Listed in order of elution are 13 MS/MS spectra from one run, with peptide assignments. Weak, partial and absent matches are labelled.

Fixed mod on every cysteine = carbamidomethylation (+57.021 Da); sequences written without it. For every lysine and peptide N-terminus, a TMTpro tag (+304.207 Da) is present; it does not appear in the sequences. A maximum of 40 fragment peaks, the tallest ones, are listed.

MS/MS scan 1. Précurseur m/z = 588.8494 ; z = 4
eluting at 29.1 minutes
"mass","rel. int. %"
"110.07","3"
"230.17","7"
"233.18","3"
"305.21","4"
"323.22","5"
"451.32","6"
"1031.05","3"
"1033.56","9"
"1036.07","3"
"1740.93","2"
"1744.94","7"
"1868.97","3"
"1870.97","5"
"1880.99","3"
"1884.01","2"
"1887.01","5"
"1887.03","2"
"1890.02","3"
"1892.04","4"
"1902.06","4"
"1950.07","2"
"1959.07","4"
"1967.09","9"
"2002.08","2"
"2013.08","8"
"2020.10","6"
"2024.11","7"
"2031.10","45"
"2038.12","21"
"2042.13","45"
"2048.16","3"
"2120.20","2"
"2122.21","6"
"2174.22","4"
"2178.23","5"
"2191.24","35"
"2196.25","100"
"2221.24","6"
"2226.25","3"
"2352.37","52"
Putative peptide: EKTEKEEDK
Probability: 0.60
Lower-ranked matches: other (prob. 0.40)
What each peak is: 451.32 = y1 | 1902.06 = b8 | 2352.37 = precursor | 305.21 = whole tag

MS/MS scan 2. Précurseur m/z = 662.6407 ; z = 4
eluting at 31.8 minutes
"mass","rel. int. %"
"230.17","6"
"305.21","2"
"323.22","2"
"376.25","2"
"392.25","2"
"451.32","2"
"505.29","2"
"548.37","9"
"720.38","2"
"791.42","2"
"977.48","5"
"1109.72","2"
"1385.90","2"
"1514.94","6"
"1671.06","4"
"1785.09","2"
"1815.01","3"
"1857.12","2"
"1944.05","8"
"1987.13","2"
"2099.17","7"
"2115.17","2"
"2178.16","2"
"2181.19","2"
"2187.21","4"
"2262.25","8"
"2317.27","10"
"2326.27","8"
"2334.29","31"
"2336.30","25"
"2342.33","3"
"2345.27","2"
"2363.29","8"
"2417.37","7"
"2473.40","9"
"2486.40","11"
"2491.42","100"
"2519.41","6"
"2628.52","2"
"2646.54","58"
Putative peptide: AESQAADEKKEPK
Probability: 0.90
Error: +0.1 ppm; Cleavages seen: 8 of 12; Source protein: SWI/SNF related, matrix associated, actin dependent regulator of chromatin, subfamily c, member 2 (Smarcc2, D4A510); Taxon: Rattus norvegicus
What each peak is: 451.32 = y1 | 548.37 = y2 | 1109.72 = y4 | 1671.06 = y6 | 1857.12 = y8 | 376.25 = b1 | 505.29 = b2 | 720.38 = b4 | 791.42 = b5 | 977.48 = b7 | 305.21 = whole tag

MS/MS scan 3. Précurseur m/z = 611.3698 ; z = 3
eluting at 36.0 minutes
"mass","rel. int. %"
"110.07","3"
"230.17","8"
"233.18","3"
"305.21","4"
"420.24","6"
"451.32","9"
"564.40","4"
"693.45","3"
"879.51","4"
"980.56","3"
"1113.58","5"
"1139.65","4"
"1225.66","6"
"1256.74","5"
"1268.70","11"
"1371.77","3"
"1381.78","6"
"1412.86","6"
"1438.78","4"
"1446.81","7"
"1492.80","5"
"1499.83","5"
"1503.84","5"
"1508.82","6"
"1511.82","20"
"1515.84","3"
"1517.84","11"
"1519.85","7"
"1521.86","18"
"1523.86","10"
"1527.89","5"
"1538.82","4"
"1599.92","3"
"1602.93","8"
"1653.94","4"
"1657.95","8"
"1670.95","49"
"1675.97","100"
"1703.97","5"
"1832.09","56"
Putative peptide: DKTGEEIK
Probability: 0.90
Error: +0.2 ppm; Cleavages seen: 6 of 7; Source protein: ATP synthase mitochondrial F1 complex assembly factor 1 (Predicted), isoform CRA_a (Atpaf1, A6JZ48); Taxon: Rattus norvegicus
What each peak is: 451.32 = y1 | 564.40 = y2 | 693.45 = y3 | 879.51 = y5 | 980.56 = y6 | 1412.86 = y7 | 420.24 = b1 | 1139.65 = b5 | 1268.70 = b6 | 1381.78 = b7 | 1832.09 = precursor | 305.21 = whole tag

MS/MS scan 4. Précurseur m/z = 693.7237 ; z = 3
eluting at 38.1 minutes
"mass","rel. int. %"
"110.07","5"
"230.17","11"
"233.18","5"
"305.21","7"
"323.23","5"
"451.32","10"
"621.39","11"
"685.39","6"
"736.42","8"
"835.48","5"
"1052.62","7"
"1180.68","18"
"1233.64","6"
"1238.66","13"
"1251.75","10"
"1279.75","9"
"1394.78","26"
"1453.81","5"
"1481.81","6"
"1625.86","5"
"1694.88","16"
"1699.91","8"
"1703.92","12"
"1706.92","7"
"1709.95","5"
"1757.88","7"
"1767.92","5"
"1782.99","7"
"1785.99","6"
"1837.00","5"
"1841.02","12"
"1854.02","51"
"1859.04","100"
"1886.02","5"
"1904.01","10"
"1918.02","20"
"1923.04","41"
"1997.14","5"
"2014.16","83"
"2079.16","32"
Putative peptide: GKEEQVDSM[Oxidation]K
Probability: 0.90
Error: -0.3 ppm; Cleavages seen: 6 of 9; Source protein: Kinectin 1 (Ktn1, A0A8I6A4W2); Taxon: Rattus norvegicus
What each peak is: 451.32 = y1 | 685.39 = y3 | 1052.62 = b4 | 1180.68 = b5 | 1279.75 = b6 | 1394.78 = b7 | 1481.81 = b8 | 621.39 = y3-CH4SO | 736.42 = y4-CH4SO | 835.48 = y5-CH4SO | 1699.91 = y9-H2O | 1251.75 = a6 | 1453.81 = a8 | 2079.16 = precursor | 305.21 = whole tag

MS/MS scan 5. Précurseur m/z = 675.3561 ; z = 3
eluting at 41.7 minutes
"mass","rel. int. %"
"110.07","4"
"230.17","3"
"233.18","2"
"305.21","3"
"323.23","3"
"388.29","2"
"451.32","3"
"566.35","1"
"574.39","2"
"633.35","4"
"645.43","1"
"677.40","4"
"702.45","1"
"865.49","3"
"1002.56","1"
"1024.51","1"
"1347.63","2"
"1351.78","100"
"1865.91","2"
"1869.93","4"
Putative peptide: VAVAGCCHGELDK
Probability: 0.90
Error: -0.6 ppm; Cleavages seen: 7 of 12; Source protein: Lariat debranching enzyme (Dbr1, A6I2E0); Taxon: Rattus norvegicus
What each peak is: 451.32 = y1 | 566.35 = y2 | 865.49 = y5 | 1002.56 = y6 | 574.39 = b3 | 645.43 = b4 | 702.45 = b5 | 110.07 = immonium H | 305.21 = whole tag

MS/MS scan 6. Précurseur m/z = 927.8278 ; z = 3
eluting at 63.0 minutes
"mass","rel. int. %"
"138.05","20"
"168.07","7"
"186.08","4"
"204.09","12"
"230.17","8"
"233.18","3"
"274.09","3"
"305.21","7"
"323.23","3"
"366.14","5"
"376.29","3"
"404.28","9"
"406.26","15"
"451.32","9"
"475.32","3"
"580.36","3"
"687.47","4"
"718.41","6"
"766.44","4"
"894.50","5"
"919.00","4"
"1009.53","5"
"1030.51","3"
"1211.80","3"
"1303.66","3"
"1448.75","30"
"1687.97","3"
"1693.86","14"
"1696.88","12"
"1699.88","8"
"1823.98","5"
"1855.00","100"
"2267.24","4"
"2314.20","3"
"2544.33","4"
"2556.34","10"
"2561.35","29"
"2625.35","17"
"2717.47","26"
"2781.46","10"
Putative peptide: VAQDNM[Oxidation]DVFKDQWEK
Probability: 0.90
Error: -0.3 ppm; Cleavages seen: 9 of 14; Source protein: Catenin alpha-2 (Ctnna2, A0ABK0LFY4); Taxon: Rattus norvegicus
What each peak is: 451.32 = y1 | 580.36 = y2 | 766.44 = y3 | 894.50 = y4 | 1009.53 = y5 | 1687.97 = y8 | 404.28 = b1 | 475.32 = b2 | 718.41 = b4 | 2314.20 = y14-CH4SO | 1030.51 = b7-CH4SO | 1823.98 = b11-CH4SO | 376.29 = a1 | 2781.46 = precursor | 305.21 = whole tag

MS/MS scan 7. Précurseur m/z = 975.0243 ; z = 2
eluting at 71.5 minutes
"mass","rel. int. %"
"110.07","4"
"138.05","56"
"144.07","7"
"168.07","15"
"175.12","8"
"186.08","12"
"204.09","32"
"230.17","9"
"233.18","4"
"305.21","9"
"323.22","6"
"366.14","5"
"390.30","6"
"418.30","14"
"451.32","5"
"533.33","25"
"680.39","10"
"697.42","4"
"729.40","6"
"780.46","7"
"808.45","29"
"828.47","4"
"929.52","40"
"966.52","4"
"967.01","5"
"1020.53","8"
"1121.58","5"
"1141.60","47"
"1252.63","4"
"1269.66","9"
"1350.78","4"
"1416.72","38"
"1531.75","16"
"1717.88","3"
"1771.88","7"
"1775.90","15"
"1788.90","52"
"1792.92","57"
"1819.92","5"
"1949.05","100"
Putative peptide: LDFQPDTVANIQQR
Probability: 0.99
Error: +0.1 ppm; Cleavages seen: 8 of 13
What each peak is: 175.12 = y1 | 729.40 = y6 | 828.47 = y7 | 929.52 = y8 | 1141.60 = y10 | 1269.66 = y11 | 1416.72 = y12 | 1531.75 = y13 | 418.30 = b1 | 533.33 = b2 | 680.39 = b3 | 808.45 = b4 | 1020.53 = b6 | 1121.58 = b7 | 1252.63 = y11-NH3 | 390.30 = a1 | 780.46 = a4 | 966.52 = precursor-NH3(2+) | 1949.05 = precursor | 305.21 = whole tag | 967.01 = precursor-NH3(2+) isotope

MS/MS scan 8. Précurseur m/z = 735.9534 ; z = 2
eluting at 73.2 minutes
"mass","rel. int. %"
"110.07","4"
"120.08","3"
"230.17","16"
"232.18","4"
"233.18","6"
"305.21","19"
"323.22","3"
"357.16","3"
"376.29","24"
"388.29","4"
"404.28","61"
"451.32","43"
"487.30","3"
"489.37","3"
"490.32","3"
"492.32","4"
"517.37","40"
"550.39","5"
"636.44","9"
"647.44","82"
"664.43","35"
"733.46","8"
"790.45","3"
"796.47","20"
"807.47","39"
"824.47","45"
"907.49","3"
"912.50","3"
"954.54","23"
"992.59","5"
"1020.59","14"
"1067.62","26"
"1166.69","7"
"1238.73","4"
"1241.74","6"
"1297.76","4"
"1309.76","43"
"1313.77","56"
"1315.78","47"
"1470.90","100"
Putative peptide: VLFCPVK
Probability: 0.99
Error: -0.2 ppm; Cleavages seen: 6 of 6
What each peak is: 451.32 = y1 | 550.39 = y2 | 647.44 = y3 | 807.47 = y4 | 954.54 = y5 | 1067.62 = y6 | 404.28 = b1 | 517.37 = b2 | 664.43 = b3 | 824.47 = b4 | 1020.59 = b6 | 790.45 = y4-NH3 | 376.29 = a1 | 489.37 = a2 | 636.44 = a3 | 796.47 = a4 | 992.59 = a6 | 1470.90 = precursor | 357.16 = int(CPV) | 120.08 = immonium F | 305.21 = whole tag

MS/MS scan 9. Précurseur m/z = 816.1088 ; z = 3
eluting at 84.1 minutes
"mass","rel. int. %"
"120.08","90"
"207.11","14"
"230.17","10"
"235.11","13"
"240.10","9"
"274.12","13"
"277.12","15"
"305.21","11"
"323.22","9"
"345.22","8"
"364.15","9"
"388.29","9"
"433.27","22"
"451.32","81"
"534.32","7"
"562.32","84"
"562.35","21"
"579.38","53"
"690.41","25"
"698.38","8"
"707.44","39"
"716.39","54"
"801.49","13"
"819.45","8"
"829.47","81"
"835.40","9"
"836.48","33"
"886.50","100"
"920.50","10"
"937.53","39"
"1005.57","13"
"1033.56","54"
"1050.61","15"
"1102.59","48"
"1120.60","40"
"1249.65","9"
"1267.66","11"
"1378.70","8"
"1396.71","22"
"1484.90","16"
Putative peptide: QEPGLGFSFELTEQQK
Probability: 0.99
Error: +0.4 ppm; Cleavages seen: 14 of 15; Source protein: Medium-chain specific acyl-CoA dehydrogenase, mitochondrial (Acadm, P08503); Taxon: Rattus norvegicus
What each peak is: 451.32 = y1 | 579.38 = y2 | 707.44 = y3 | 836.48 = y4 | 937.53 = y5 | 1050.61 = y6 | 433.27 = b1 | 562.32 = b2 | 716.39 = b4 | 829.47 = b5 | 886.50 = b6 | 1033.56 = b7 | 1120.60 = b8 | 1267.66 = b9 | 1396.71 = b10 | 562.35 = y2-NH3 | 690.41 = y3-NH3 | 819.45 = y4-NH3 | 920.50 = y5-NH3 | 698.38 = b4-H2O | 1102.59 = b8-H2O | 1249.65 = b9-H2O | 1378.70 = b10-H2O | 534.32 = a2 | 1005.57 = a7 | 207.11 = int(FS-CO) | 235.11 = int(FS) | 277.12 = int(FE) | 364.15 = int(SFE) | 120.08 = immonium F | 305.21 = whole tag

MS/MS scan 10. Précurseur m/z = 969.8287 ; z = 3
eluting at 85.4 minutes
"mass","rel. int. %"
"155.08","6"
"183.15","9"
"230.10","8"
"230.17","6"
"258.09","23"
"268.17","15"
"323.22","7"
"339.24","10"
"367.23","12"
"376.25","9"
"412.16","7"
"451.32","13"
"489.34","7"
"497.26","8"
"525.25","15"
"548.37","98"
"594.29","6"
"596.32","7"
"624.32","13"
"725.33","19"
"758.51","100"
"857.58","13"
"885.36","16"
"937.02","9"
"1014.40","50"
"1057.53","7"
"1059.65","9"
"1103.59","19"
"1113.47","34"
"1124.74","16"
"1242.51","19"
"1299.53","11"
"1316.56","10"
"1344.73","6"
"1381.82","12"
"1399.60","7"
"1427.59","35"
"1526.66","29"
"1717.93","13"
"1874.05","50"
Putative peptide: ECMCEVEGQVPCPGLVPLPK
Probability: 0.99
Error: -0.6 ppm; Cleavages seen: 14 of 19; Source protein: Small ribosomal subunit protein mS25 (Mrps25, Q4QR80); Taxon: Rattus norvegicus
What each peak is: 451.32 = y1 | 548.37 = y2 | 758.51 = y4 | 857.58 = y5 | 1124.74 = y8 | 1381.82 = y10 | 594.29 = b2 | 725.33 = b3 | 885.36 = b4 | 1014.40 = b5 | 1113.47 = b6 | 1242.51 = b7 | 1299.53 = b8 | 1427.59 = b9 | 1526.66 = b10 | 1399.60 = a9 | 155.08 = int(PG) | 230.10 = int(PC-CO) | 258.09 = int(PC) | 268.17 = int(PGL) | 367.23 = int(PGLV) | 412.16 = int(PCPG) | 525.25 = int(PCPGL) | 624.32 = int(PCPGLV)

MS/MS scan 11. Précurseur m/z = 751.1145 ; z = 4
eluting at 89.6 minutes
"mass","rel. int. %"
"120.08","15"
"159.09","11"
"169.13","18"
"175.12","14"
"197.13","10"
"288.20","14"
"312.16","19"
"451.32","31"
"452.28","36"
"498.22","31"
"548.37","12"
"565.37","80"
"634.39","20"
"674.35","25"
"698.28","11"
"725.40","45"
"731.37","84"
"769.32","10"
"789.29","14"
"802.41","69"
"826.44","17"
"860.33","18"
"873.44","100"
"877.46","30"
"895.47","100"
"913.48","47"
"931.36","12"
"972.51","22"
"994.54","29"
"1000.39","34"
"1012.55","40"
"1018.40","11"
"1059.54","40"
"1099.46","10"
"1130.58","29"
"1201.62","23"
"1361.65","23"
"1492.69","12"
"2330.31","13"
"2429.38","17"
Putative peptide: FICTSVPVDADMCAASVAAGGAEELR
Probability: 0.99
Error: -0.9 ppm; Cleavages seen: 18 of 25; Source protein: Neuronal pentraxin-1 (Nptx1, P47971); Taxon: Rattus norvegicus
What each peak is: 175.12 = y1 | 288.20 = y2 | 674.35 = y6 | 731.37 = y7 | 802.41 = y8 | 873.44 = y9 | 972.51 = y10 | 1059.54 = y11 | 1130.58 = y12 | 1201.62 = y13 | 1361.65 = y14 | 1492.69 = y15 | 452.28 = b1 | 565.37 = b2 | 725.40 = b3 | 826.44 = b4 | 913.48 = b5 | 1012.55 = b6 | 895.47 = b5-H2O | 994.54 = b6-H2O | 169.13 = int(VP-CO) | 197.13 = int(VP) | 312.16 = int(PVD) | 498.22 = int(PVDAD) | 120.08 = immonium F

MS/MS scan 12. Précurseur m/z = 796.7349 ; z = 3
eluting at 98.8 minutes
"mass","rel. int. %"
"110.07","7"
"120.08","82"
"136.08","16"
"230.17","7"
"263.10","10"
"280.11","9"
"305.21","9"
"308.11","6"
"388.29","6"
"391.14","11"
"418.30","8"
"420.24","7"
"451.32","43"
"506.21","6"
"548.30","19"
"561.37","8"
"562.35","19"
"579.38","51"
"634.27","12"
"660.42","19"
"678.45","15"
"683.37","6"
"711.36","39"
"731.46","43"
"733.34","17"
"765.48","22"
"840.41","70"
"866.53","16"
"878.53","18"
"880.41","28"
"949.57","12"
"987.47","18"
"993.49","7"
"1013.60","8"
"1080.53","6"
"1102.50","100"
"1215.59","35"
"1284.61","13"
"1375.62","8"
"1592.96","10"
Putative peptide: ILEAFAEDDSLFVQNCGR
Probability: 0.99
Error: +3.2 ppm; Cleavages seen: 11 of 17
What each peak is: 506.21 = y4 | 634.27 = y5 | 733.34 = y6 | 880.41 = y7 | 993.49 = y8 | 1080.53 = y9 | 418.30 = b1 | 660.42 = b3 | 731.46 = b4 | 878.53 = b5 | 949.57 = b6 | 120.08 = immonium F | 305.21 = whole tag
Likely also present: DAGYEFDICFTSVQK, charge 3, m/z 796.74; its peaks: 451.32 = y1 | 548.30 = b3 | 579.38 = y2 | 678.45 = y3 | 711.36 = b4 | 765.48 = y4 | 840.41 = b5 | 866.53 = y5 | 987.47 = b6 | 1013.60 = y6 | 1102.50 = b7 | 1215.59 = b8 | 1375.62 = b9

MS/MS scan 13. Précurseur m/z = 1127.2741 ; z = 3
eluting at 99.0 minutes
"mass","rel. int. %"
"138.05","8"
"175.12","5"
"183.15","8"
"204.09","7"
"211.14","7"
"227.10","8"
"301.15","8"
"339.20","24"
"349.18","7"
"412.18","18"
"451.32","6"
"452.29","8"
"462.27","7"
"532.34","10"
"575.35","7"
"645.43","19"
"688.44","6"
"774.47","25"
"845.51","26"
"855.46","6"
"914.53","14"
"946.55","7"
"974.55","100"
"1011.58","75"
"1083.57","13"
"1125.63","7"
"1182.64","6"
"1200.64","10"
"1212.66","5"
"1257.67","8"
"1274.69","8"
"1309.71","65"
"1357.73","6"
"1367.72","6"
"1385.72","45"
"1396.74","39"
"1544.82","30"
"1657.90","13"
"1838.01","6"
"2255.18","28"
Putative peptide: NLIEAEPEGQPLQLFSPSNPPEIIISSR
Probability: 0.99
Error: +0.3 ppm; Cleavages seen: 19 of 27; Source protein: Small conductance calcium-activated potassium channel protein 3 (Kcnn3, P70605); Taxon: Rattus norvegicus
What each peak is: 175.12 = y1 | 349.18 = y3 | 462.27 = y4 | 575.35 = y5 | 688.44 = y6 | 914.53 = y8 | 1011.58 = y9 | 1125.63 = y10 | 1212.66 = y11 | 1309.71 = y12 | 1396.74 = y13 | 532.34 = b2 | 645.43 = b3 | 774.47 = b4 | 845.51 = b5 | 974.55 = b6 | 1200.64 = b8 | 1257.67 = b9 | 1385.72 = b10 | 2255.18 = b18 | 1182.64 = b8-H2O | 1367.72 = b10-H2O | 946.55 = a6 | 1357.73 = a10 | 183.15 = int(PL-CO) | 211.14 = int(PL) | 227.10 = int(EP) | 339.20 = int(QPL) | 412.18 = int(PEGQ) | 452.29 = int(PLQL)

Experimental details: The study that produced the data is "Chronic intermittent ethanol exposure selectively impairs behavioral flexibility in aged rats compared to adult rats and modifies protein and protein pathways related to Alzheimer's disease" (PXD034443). In terms of species, the sample is from Rattus norvegicus. Digestion of the proteins employed trypsin. Recorded on Q Exactive HF.